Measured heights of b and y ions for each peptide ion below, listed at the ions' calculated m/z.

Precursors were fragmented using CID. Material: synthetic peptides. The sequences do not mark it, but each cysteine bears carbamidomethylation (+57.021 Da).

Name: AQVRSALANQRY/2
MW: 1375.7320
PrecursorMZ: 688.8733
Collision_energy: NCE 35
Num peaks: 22
338.18 45 y2
382.71 45 y6++
399.24 91 b8++
455.27 227 b4
456.26 45 b9++
466.24 91 y3
520.29 45 b10++
539.79 91 y9++
542.30 136 b5
580.28 227 y4
589.33 227 y10++
598.34 999 b11++
613.34 318 b6
651.32 318 y5
653.35 227 y11++
726.43 409 b7
764.40 227 y6
797.46 454 b8
835.44 182 y7
911.51 363 b9
922.47 590 y8
1039.56 182 b10

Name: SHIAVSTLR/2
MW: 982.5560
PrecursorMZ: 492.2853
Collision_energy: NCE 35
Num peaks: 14
175.12 10 y1
225.10 649 b2
288.20 10 y2
338.18 599 b3
389.25 40 y3
409.22 170 b4
448.77 140 y8++
476.28 250 y4
508.29 110 b5
575.35 250 y5
595.32 30 b6
646.39 979 y6
759.47 999 y7
809.45 10 b8

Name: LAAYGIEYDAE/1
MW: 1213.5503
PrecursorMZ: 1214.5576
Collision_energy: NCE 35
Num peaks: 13
476.25 70 b5
497.19 20 y4
589.33 190 b6
626.23 80 y5
718.38 350 b7
739.31 50 y6
796.34 150 y7
881.44 450 b8
959.40 440 y8
996.47 999 b9
1030.44 390 y9
1067.50 949 b10
1101.47 10 y10

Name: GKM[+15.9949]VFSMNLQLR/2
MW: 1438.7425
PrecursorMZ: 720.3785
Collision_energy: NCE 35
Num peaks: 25
288.20 74 y2
333.16 74 b3
387.72 25 y6++
399.19 25 b7++
416.26 173 y3
431.23 12 y7++
432.23 148 b4
504.77 25 y8++
529.35 148 y4
579.30 234 b5
627.82 111 y10++
633.32 62 b11++
643.39 271 y5
666.33 197 b6
691.87 407 y11++
774.43 271 y6
797.37 99 b7
861.46 826 y7
911.41 74 b8
1008.53 999 y8
1024.50 62 b9
1107.60 469 y9
1152.55 62 b10
1254.63 222 y10
1265.64 74 b11

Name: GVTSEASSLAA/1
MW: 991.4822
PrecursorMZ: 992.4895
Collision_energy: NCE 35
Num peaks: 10
474.22 20 b5
519.28 20 y6
545.26 30 b6
632.29 50 b7
648.32 10 y7
719.32 100 b8
735.35 20 y8
832.40 739 b9
836.40 30 y9
903.44 999 b10

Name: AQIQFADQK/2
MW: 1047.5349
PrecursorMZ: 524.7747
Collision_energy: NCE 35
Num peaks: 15
200.10 500 b2
275.17 180 y2
313.19 200 b3
390.20 230 y3
425.23 100 y7++
441.25 90 b4
461.24 180 y4
489.26 60 y8++
588.31 100 b5
608.30 380 y5
659.35 170 b6
736.36 579 y6
774.38 280 b7
849.45 999 y7
902.44 50 b8

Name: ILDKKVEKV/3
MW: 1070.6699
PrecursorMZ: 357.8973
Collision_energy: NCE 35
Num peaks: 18
118.09 59 y1
227.18 157 b2
237.65 39 y4++
246.18 39 y2
299.70 59 b5++
301.70 59 y5++
342.20 470 b3
349.23 470 b6++
365.74 607 y6++
375.22 39 y3
413.76 59 b7++
423.26 999 y7++
470.30 118 b4
474.29 176 y4
477.80 490 b8++
479.80 901 y8++
598.39 39 b5
602.39 59 y5

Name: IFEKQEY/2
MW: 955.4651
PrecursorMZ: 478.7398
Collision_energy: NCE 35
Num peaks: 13
182.08 180 y1
261.16 360 b2
311.12 10 y2
388.20 50 b6++
390.20 50 b3
422.20 40 y6++
439.18 20 y3
518.30 10 b4
567.28 130 y4
646.36 50 b5
696.32 999 y5
775.40 320 b6
843.39 190 y6

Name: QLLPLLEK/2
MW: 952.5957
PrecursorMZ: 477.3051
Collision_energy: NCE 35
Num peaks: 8
242.15 43 b2
276.16 87 y2
300.19 130 y5++
356.73 87 y6++
389.24 43 y3
502.32 43 y4
599.38 999 y5
712.46 130 y6

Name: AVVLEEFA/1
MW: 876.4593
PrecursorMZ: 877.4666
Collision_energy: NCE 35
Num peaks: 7
383.27 10 b4
495.21 20 y4
512.31 90 b5
608.29 60 y5
641.35 390 b6
707.36 50 y6
788.42 999 b7

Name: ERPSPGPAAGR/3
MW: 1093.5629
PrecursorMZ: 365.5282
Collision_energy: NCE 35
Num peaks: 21
175.12 20 y1
187.61 10 y4++
232.14 200 y2
236.14 999 y5++
284.15 70 b5++
286.15 100 b2
303.18 559 y3
312.66 579 b6++
356.69 80 y8++
374.21 310 y4
383.20 20 b3
396.70 300 b8++
405.22 130 y9++
432.22 230 b9++
460.73 110 b10++
470.24 180 b4
471.27 450 y5
483.27 20 y10++
528.29 130 y6
624.31 420 b6
625.34 160 y7